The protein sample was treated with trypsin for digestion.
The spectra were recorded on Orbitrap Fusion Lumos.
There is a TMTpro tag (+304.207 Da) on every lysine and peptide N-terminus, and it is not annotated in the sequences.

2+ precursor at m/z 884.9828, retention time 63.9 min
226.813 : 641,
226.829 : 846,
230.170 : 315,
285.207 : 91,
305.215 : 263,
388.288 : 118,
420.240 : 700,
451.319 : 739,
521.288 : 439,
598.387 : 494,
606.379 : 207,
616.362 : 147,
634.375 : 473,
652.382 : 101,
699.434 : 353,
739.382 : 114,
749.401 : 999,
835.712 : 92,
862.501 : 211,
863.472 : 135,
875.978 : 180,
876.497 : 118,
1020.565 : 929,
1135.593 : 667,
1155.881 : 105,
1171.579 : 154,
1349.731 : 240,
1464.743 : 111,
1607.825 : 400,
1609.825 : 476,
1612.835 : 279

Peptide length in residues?
A total of 10 residues.

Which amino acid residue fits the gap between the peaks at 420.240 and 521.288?
Between the peaks lies a gap of 101.048, matching threonine (T), for which the residue mass is 101.048.

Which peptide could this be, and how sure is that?
DTIN(+0.98)GTYTFK
ID confidence: firm, 99%
Lower-ranked matches: none

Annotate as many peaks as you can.
intact tag at 305.215, b(1) at 420.240, y(1) at 451.319, b(2) at 521.288, y(2) at 598.387, a(3) at 606.379, b(3)-H2O at 616.362, b(3) at 634.375, y(3) at 699.434, b(4) at 749.401, y(4) at 862.501, precursor-H2O^2 at 875.978, y(6) at 1020.565, y(7) at 1135.593, b(8) at 1171.579, y(9) at 1349.731

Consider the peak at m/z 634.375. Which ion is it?
What appears at m/z 634.375 is b(3), namely the first 3 residues (DTI), charge 1+.